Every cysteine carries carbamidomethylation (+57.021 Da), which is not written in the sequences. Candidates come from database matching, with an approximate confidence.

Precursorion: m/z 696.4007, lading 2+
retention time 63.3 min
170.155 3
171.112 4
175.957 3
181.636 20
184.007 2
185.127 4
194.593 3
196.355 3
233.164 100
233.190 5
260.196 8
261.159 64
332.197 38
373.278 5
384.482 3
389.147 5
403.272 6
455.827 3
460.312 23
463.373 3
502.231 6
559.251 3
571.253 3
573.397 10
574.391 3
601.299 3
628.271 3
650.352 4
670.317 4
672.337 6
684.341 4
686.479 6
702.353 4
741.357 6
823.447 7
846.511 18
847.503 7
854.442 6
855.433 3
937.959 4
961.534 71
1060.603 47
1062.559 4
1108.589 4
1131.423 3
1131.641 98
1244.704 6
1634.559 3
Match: FLAVDCLISILK
Reliability: confident, 99%
Formula: C65H110N14O17S
Calculated mass: 1390.7894 Da
Precursor error: -1.8 ppm
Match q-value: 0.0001
From protein: Protein phosphatase PP2A regulatory subunit A (TPD3, P31383)
Neutral mass: 1390.787 Da
Residues whose order the peaks leave open: F1-L2, L11-K12
Matched peaks: 260.196 -> y2 +LK; 373.278 -> y3 +I; 460.312 -> y4 +S; 573.397 -> y5 +I; 686.479 -> y6 +L; 846.511 -> y7 +C; 961.534 -> y8 +D; 1060.603 -> y9 +V; 1131.641 -> y10 +A; 261.159 -> b2 +FL; 332.197 -> b3 +A; 233.164 -> a2; 171.112 -> int(AV); 185.127 -> int(LA); 389.147 -> int(DCL); 502.231 -> int(DCLI)

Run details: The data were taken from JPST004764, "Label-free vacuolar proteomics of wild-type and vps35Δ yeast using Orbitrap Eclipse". The sample was sourced from Saccharomyces cerevisiae. Sample conditions: strain: BY4741; material: isolated vacuoles; genotype: vps35 deletion; time: stationary phase. Proteins were proteolysed with trypsin. Instrument used: Orbitrap Eclipse. Fragmentation used: HCD.